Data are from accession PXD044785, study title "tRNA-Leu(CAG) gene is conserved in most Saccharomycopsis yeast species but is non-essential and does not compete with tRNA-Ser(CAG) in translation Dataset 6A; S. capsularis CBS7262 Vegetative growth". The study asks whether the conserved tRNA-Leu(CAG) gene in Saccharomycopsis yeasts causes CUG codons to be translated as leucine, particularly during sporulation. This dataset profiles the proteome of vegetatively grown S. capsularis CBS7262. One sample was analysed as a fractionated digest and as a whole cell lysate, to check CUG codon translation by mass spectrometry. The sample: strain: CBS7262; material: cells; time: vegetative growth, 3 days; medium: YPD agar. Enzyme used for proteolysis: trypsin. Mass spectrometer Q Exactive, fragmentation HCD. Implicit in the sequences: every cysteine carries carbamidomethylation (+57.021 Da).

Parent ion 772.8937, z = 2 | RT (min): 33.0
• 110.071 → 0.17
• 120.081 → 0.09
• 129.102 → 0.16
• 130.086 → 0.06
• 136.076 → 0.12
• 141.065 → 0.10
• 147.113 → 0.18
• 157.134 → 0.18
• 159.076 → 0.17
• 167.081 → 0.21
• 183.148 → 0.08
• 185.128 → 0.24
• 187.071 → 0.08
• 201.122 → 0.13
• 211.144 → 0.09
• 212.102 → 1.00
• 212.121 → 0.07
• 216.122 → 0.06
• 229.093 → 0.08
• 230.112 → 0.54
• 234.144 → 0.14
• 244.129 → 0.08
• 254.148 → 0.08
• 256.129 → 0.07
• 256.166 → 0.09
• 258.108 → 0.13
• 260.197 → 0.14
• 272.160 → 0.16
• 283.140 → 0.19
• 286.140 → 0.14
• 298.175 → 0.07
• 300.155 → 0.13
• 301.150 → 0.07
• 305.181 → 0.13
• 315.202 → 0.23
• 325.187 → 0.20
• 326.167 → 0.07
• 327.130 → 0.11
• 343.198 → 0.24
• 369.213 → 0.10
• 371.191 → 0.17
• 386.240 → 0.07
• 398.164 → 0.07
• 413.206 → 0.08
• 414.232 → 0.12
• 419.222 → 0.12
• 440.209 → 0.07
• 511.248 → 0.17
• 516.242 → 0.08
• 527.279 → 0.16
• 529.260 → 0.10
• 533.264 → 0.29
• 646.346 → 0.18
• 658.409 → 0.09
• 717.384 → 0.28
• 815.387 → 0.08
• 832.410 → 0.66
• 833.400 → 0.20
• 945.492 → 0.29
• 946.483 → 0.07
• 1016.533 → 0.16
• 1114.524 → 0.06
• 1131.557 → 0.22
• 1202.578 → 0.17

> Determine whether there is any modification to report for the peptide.
Yes, the peptide is modified: deamidation on N9.

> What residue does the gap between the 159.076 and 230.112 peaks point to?
Between the peaks lies a gap of 71.036, matching alanine (A), for which the residue mass is 71.037.

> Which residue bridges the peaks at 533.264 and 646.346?
Subtraction gives 113.082, which matches the residue mass of leucine or isoleucine (L/I) (113.084).

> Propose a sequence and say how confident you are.
ASALADALN(+0.98)AINNASK (99%)

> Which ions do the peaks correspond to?
129.102 y1-H2O+ | 130.086 y1-NH3+ | 141.065 b2-H2O+ | 147.113 y1+ | 157.134 int(AL-CO) | 159.076 b2+ | 185.128 int(AL) | 187.071 int(AD) | 212.102 b3-H2O+ | 229.093 int(NN) | 230.112 b3+ | 234.144 y2+ | 254.148 int(SAL-H2O) | 256.166 int(ALA) | 258.108 int(ADA) | 272.160 int(SAL) | 300.155 int(LAD) | 305.181 y3+ | 315.202 a4+ | 325.187 b4-H2O+ | 343.198 b4+ | 371.191 int(ALAD) | 386.240 a5+ | 414.232 b5+ | 419.222 y4+ | 511.248 b6-H2O+ | 516.242 y5-NH3+ | 529.260 b6+ | 533.264 y5+ | 646.346 y6+ | 717.384 y7+ | 815.387 y8-NH3+ | 832.410 y8+ | 945.492 y9+ | 1016.533 y10+ | 1114.524 y11-NH3+ | 1131.557 y11+

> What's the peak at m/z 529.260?
The peak at m/z 529.260 is assigned to b6+, which represents the first 6 residues (ASALAD), charge 1+.

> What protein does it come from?
Ribosomal 40S subunit protein S22A (DASC09_018380, A0AAV5QK37, Saccharomycopsis crataegensis), residues 4 to 19.